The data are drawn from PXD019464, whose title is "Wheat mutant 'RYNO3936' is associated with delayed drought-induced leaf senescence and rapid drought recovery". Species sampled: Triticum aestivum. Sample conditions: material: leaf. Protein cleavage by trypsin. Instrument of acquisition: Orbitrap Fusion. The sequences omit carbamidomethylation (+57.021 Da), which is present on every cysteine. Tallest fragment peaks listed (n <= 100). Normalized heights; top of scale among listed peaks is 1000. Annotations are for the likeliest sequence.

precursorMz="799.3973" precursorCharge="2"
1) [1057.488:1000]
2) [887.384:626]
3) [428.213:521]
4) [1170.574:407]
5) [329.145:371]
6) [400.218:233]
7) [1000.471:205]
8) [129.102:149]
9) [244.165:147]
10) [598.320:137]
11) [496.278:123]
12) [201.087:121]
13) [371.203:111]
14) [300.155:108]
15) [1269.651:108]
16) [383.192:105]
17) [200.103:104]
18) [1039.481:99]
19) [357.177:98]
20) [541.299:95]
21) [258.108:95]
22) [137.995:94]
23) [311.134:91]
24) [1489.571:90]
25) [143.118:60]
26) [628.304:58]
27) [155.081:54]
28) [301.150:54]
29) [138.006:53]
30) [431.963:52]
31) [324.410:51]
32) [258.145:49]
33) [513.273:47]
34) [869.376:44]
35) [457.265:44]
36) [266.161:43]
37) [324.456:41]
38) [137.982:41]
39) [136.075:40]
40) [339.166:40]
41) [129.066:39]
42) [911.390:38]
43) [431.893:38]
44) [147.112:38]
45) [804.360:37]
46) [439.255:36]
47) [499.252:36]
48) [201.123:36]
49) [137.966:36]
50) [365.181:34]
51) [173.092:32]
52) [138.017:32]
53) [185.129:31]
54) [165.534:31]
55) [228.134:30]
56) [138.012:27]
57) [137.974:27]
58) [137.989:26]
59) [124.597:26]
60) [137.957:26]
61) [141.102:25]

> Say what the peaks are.
147.112 -> y1, 371.203 -> y3, 513.273 -> y5, 628.304 -> y6, 887.384 -> y9, 1000.471 -> y10, 1057.488 -> y11, 1170.574 -> y12, 1269.651 -> y13, 129.066 -> b2, 200.103 -> b3, 329.145 -> b4, 428.213 -> b5, 541.299 -> b6, 598.320 -> b7, 129.102 -> y1-H2O, 266.161 -> y2-H2O, 869.376 -> y9-H2O, 1039.481 -> y11-H2O, 311.134 -> b4-H2O, 301.150 -> a4, 400.218 -> a5, 173.092 -> int(AE-CO), 201.087 -> int(AE), 201.123 -> int(IS), 258.108 -> int(GAE), 258.145 -> int(GIS), 300.155 -> int(AEV), 357.177 -> int(GAEV)

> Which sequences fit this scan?
AGAEVIGISGDDAASHK
P(correct): 0.99

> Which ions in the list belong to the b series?
b2, b3, b4, b5, b6 and b7.

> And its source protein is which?
Peroxiredoxin Q, chloroplastic (PRX1, Q5S1S6), residues 129 to 145.

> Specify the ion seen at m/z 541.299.
Ion b6 is the peak at m/z 541.299: the first 6 residues (AGAEVI), charge 1+.

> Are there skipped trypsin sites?
No missed cleavages.